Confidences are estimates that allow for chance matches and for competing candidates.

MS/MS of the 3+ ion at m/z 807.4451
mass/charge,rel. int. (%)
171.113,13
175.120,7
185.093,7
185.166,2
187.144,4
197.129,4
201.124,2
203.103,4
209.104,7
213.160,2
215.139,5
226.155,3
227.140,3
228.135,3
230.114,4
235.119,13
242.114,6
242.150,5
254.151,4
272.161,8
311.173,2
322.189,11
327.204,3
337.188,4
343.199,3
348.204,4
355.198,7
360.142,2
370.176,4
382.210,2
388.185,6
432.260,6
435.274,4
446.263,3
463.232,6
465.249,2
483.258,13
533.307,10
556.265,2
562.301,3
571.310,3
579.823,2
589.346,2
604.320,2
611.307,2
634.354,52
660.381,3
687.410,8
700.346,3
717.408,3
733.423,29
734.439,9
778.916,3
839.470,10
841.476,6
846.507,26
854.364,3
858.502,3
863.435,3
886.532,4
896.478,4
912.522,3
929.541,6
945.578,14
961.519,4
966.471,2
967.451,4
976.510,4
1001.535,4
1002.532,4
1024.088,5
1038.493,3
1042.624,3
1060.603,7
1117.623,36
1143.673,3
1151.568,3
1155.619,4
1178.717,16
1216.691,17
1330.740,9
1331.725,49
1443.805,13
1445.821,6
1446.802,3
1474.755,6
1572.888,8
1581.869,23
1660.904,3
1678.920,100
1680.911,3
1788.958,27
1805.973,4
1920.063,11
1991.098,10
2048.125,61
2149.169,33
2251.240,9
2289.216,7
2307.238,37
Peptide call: IGTTGAIQPHIN(+0.98)VGDVLVTTASVR
Estimated confidence: 85%
Modified residues: deamidation on N12; Calculated mass: 2419.3071 Da; Bonds covered: 19 of 23; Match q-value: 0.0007; Neutral mass: 2419.313 Da
Matched peaks: 175.12 y1 | 432.26 y4 | 533.31 y5 | 634.35 y6 | 733.42 y7 | 846.51 y8 | 945.58 y9 | 1060.60 y10 | 1117.62 y11 | 1216.69 y12 | 1331.73 y13 | 1581.87 y15 | 1678.92 y16 | 1920.06 y18 | 1991.10 y19 | 2048.13 y20 | 2149.17 y21 | 2307.24 y23 | 171.11 b2 | 272.16 b3 | 839.47 b9 | 1660.90 y16-18 | 1788.96 y17-18 | 2289.22 y23-18 | 254.15 b3-18 | 355.20 b4-18 | 483.26 b6-18 | 778.92 b16-18(2+) | 185.09 int TT-18 | 185.17 int VL-28 | 201.12 int VT | 203.10 int TT | 213.16 int VL | 230.11 int TGA | 235.12 int PH | 242.15 int IQ | 343.20 int TGAI | 348.20 int PHI | 463.23 int PHIN(+0.98) | 465.25 int HIN(+0.98)V | 562.30 int PHIN(+0.98)V

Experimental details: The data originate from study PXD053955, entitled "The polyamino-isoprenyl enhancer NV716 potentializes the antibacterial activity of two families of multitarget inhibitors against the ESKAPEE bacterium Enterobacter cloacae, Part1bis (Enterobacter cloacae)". The sample was obtained from Enterobacter cloacae. Experimental condition: strain: ATCC 23355; material: cell lysate; extract: streptavidin enrichment of click-labelled proteins. For digestion, trypsin was used. Spectrometer: Q Exactive Plus. Fragments with a clear isotope pattern were recalculated as singly charged ions.